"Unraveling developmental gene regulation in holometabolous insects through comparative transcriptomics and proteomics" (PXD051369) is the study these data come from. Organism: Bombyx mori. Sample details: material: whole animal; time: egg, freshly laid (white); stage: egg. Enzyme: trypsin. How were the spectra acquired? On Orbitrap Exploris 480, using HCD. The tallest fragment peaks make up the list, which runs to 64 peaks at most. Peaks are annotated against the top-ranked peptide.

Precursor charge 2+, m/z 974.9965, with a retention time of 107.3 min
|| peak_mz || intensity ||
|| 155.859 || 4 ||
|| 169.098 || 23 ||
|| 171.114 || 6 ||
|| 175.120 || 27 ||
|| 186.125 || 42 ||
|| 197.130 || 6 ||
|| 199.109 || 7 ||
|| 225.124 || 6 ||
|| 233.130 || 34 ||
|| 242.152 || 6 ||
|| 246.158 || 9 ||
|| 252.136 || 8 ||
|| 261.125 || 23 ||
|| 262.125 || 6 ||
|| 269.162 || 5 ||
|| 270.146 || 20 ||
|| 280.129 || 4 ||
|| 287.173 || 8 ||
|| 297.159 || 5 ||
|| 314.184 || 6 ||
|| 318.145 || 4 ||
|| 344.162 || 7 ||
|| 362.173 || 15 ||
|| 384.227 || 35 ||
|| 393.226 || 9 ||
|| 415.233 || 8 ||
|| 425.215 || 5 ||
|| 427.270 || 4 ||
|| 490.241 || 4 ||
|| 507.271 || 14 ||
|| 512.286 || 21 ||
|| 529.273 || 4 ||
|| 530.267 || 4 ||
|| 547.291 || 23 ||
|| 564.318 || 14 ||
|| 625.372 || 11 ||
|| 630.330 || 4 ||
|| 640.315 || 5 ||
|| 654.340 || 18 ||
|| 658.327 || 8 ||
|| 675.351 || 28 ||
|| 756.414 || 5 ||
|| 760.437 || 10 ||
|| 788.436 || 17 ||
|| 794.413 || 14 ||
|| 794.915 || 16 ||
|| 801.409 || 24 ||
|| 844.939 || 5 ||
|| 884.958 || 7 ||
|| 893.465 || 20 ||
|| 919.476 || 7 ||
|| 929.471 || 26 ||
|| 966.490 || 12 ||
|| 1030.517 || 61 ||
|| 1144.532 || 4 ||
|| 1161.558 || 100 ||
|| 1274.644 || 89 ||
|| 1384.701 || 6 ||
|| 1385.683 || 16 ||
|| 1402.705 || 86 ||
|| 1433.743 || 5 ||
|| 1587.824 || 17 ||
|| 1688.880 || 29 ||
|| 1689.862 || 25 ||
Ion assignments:
y1: 175.120
y2: 246.158
y3: 393.226
y4: 507.271
y5: 654.340
y6: 801.409
y7: 929.471
y8: 1030.517
y9: 1161.558
y10: 1274.644
y11: 1402.705
y12: 1587.824
y12++: 794.413
y13: 1688.880
y13++: 844.939
y14++: 893.465
b2: 261.125
b3: 362.173
b4: 547.291
b5: 675.351
b6: 788.436
b7: 919.476
y4-NH3: 490.241
y9-NH3: 1144.532
y11-H2O: 1384.701
y11-NH3: 1385.683
y14-NH3++: 884.958
b3-H2O: 344.162
b4-NH3: 530.267
b5-NH3: 658.327
a2: 233.130
a6: 760.437
prec-NH3++: 966.490
int PT-CO: 171.114
int PT: 199.109
int QI: 242.152
int TK[Carbamidomethyl]-H2O: 269.162
int TK[Carbamidomethyl]: 287.173
int K[Carbamidomethyl]Q: 314.184
int PTK[Carbamidomethyl]: 384.227
int TK[Carbamidomethyl]Q: 415.233
int K[Carbamidomethyl]QI: 427.270
int PTK[Carbamidomethyl]Q: 512.286
int PTK[Carbamidomethyl]QI: 625.372
int PTK[Carbamidomethyl]QIM: 756.414
y12++ isotope: 794.915
Putative peptide: YPTK[Carbamidomethyl]QIMTQFFNFAR, fairly confident
Mods: carbamidomethylation on K4
Chemical formula: C91H133N23O23S
Precursor error: +6.1 ppm
Share of listed intensity explained: 83%
Measured neutral mass: 1947.978 Da
Order not fixed by the main ion series: none